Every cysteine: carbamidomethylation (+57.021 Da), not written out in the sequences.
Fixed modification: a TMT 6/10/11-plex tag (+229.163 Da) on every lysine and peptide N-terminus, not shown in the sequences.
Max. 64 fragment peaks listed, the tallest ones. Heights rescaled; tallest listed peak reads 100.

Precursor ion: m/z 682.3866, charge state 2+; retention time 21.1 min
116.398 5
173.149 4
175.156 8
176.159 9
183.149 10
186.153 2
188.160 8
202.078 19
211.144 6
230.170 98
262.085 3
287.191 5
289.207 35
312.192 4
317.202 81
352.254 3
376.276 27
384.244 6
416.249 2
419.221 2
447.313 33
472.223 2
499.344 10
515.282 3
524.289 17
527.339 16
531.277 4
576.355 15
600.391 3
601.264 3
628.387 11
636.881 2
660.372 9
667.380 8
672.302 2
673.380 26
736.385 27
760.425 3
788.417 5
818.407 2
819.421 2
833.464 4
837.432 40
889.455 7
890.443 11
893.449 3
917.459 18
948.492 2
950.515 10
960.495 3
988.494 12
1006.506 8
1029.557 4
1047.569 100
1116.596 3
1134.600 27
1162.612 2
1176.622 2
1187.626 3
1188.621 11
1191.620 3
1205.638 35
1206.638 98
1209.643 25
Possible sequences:
1) SPLTCEAK: 99%
Mods: only the fixed ones; Formula: C53[13C]8H104N12[15N]2O18S; Calculated mass: 1362.7583 Da; Explained intensity: 65%; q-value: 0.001; Measured neutral mass: 1362.759 Da; Stretches of unproven order: none
Interpreted peaks:
mz,ion
376.276,y1
447.313,y2
576.355,y3
736.385,y4
837.432,y5
419.221,y5(2+)
950.515,y6
1047.569,y7
524.289,y7(2+)
317.202,b1
527.339,b3
628.387,b4
788.417,b5
917.459,b6
988.494,b7
819.421,y5-H2O
1029.557,y7-H2O
515.282,y7-H2O(2+)
289.207,a1
499.344,a3
600.391,a4
760.425,a5
960.495,a7
673.380,prec-H2O(2+)
183.149,PL-CO internal
211.144,PL internal
262.085,TC internal
312.192,PLT internal
472.223,PLTC internal
601.264,PLTCE internal
672.302,PLTCEA internal
230.170,cleaved tag

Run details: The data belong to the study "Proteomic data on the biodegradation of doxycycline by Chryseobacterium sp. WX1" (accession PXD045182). Species sampled: Chryseobacterium sp. P567. Sample conditions: strain: WX1; material: cells; time: 24 h; medium: doxycycline degradation medium. The protease used was trypsin. MS2 spectra: HCD, acquired on Orbitrap Exploris 480.